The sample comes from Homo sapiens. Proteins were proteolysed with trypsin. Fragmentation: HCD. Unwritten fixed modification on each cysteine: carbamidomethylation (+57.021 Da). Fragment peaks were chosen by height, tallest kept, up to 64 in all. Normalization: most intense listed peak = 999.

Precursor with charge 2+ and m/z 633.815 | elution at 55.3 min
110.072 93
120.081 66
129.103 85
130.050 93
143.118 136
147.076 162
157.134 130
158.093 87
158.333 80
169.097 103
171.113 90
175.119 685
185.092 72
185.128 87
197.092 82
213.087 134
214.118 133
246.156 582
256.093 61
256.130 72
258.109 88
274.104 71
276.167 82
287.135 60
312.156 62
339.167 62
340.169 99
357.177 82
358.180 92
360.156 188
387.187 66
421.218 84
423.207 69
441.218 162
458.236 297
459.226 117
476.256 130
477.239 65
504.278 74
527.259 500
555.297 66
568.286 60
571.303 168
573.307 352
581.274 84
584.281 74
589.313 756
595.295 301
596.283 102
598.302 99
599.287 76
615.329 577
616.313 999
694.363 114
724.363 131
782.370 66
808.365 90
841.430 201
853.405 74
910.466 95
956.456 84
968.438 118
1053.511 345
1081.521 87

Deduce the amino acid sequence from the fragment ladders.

The precursor, m/z 633.815 with charge state 2+, has neutral mass 1265.615 Da.

Reading from the C-terminal end, the y series starts at water plus a proton (19.018):
y1 175.119: +156.101 = R
y2 246.156: +71.037 = A
y4 458.236: +212.080 = possibly D + P
y5 595.295: +137.059 = H
y6 694.363: +99.068 = V
y7 841.430: +147.067 = F
y8 956.456: +115.026 = D
y9 1053.511: +97.055 = P
Gap between the last y ion and the whole peptide (MH+): 213.11 = possibly G + R, or N + V

So far the sequence reads <gap 213.11>PDFVH<gap 212.080>AR, with masses in place of the unread parts.

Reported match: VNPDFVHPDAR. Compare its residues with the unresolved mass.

The gap of 213.11 is VN, calculated 213.111.
The gap of 212.080 is PD, calculated 212.080.
The peptide's calculated mass is 1265.615 Da.

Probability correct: 99%
Fragment ions:
y1 175.119
y2 246.156
y9(2+) 527.259
y9 1053.511
y5 595.295
y4 458.236
y7 841.430
int PDF 360.156
b2 214.118
int PDFV 459.226
y6 694.363
int PDFVH 596.283
H immonium 110.072
y1-NH3 158.093
y8 956.456
y7(2+) 421.218
b2-NH3 197.092
y10(2+) 584.281
F immonium 120.081